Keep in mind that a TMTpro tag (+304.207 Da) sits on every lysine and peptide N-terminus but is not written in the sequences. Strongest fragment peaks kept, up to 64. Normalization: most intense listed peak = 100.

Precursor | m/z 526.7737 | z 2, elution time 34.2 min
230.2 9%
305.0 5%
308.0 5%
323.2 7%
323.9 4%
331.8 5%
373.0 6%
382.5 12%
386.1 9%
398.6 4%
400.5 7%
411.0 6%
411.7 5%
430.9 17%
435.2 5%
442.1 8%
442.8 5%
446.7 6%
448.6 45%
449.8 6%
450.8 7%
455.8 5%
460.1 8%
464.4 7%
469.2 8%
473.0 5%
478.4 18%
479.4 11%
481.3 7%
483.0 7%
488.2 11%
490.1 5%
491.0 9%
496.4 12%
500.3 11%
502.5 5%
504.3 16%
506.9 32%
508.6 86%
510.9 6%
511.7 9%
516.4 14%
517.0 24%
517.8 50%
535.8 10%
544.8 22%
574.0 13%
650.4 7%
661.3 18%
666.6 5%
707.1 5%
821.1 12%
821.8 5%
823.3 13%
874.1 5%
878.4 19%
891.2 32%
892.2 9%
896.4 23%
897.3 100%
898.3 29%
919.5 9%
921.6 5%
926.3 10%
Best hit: SSGGGGGGGR, 0.99
Modifications: only the fixed ones
Protein: Keratin, type I cytoskeletal 9 (KRT9, P35527)
Organism: Homo sapiens
Measured neutral mass: 1051.533 Da
Cleavage: one end was not made by the enzyme
Order not fixed by the main ion series: none
Identified fragments:
| m/z | ion |
|---|---|
| 460.1 | y6 |
| 517.0 | y7 |
| 574.0 | y8 |
| 661.3 | y9 |
| 707.1 | b6 |
| 821.1 | b8 |
| 878.4 | b9 |
| 386.1 | y5-NH3 |
| 517.8 | parent-H2O++ |

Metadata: Sampled organism(s): Homo sapiens. Sample details: strain: THP-1; material: cells, anti-FLAG immunoprecipitate; treatment: anti-FLAG pull-down; mixed bait: parental, FLAG-KANSL2, FLAG-KANSL3, FLAG-KAT8. The proteins had been digested by trypsin. Which instrument and fragmentation? Orbitrap Fusion Lumos and CID. Fragment tolerance: 0.5 m/z.